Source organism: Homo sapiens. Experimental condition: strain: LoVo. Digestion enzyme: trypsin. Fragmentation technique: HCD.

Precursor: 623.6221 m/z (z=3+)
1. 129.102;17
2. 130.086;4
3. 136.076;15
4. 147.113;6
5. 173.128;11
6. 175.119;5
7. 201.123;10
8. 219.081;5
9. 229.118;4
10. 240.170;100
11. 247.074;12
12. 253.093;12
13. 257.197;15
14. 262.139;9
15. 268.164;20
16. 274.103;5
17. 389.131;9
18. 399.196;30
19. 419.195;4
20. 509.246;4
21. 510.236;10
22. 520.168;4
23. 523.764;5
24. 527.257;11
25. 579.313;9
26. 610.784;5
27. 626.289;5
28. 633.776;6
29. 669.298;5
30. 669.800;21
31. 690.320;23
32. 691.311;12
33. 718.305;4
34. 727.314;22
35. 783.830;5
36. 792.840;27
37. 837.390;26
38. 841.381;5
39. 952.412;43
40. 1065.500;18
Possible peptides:
#1 (carb)-KIMDSGELDFYQHDK (confidence 99%)
Mods: carbamylation on the N-terminus
Theoretical neutral mass: 1867.8411 Da
Mass error: +1.8 ppm
Intensity explained: 70%
Measured neutral mass: 1867.844 Da
Stretches of unproven order: K1-I2, G6-E7
Fragment ions:
| m/z | ion |
|---|---|
| 129.102 | y1-H2O+ |
| 130.086 | y1-NH3+ |
| 136.076 | imm(Y) |
| 147.113 | y1+ |
| 201.123 | LD-CO internal |
| 219.081 | MD-CO internal |
| 229.118 | LD internal |
| 247.074 | MD internal |
| 253.093 | HD internal |
| 257.197 | a2+ |
| 262.139 | y2+ |
| 268.164 | b2-NH3+ |
| 274.103 | SGE internal |
| 389.131 | DSGE internal |
| 399.196 | y3+ |
| 419.195 | y6++ |
| 509.246 | y4-H2O+ |
| 510.236 | y4-NH3+ |
| 527.257 | y4+ |
| 626.289 | y10++ |
| 669.800 | y11++ |
| 690.320 | y5+ |
| 718.305 | y12-H2O++ |
| 727.314 | y12++ |
| 783.830 | y13-H2O++ |
| 792.840 | y13++ |
| 837.390 | y6+ |
| 952.412 | y7+ |
| 1065.500 | y8+ |